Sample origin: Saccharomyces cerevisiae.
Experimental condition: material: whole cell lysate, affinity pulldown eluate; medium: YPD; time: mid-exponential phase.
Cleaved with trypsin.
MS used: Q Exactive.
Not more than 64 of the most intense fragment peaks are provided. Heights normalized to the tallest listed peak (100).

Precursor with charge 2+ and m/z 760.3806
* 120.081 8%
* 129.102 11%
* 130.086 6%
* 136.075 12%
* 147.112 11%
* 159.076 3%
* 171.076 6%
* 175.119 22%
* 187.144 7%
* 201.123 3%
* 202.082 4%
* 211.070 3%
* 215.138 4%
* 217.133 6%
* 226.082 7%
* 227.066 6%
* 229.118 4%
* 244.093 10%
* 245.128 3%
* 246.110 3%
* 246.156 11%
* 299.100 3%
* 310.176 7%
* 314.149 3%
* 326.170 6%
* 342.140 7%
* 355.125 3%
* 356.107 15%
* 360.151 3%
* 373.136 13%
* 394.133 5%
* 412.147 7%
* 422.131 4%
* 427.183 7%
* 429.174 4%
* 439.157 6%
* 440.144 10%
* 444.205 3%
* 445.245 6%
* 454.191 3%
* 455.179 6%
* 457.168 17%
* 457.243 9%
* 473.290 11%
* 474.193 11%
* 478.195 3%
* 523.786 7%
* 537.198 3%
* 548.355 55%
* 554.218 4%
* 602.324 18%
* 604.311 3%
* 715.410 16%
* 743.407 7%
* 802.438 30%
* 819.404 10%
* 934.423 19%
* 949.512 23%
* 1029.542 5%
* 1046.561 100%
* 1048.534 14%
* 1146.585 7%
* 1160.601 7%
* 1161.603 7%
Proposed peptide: TGSNNPFSLENIAR
Estimated probability: 99%
Modifications: none
Theoretical neutral mass: 1518.7427 Da
Matched intensity: 49%
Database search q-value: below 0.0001
Source protein: Clathrin coat assembly protein AP180B (YAP1802, P53309)
Residues: 449-462
Assignments: 175.119: y1; 246.156: y2; 602.324: y5; 715.410: y6; 802.438: y7; 949.512: y8; 1046.561: y9; 523.786: y9^2; 1160.601: y10; 159.076: b2; 246.110: b3; 360.151: b4; 474.193: b5; 1029.542: y9-NH3; 342.140: b4-H2O; 457.168: b5-NH3; 554.218: b6-NH3; 201.123: int(SL); 202.082: int(SN); 217.133: int(PF-CO); 245.128: int(PF); 444.205: int(SLEN); 445.245: int(PFSL); 120.081: imm(F); 1161.603: y10 isotope
Probably mixed in: QDEVIDSQFFYK [z=2] - 147.112: y1; 244.093: b2; 310.176: y2; 373.136: b3; 457.243: y3; 604.311: y4; 819.404: y6; 934.423: y7; 1146.585: y9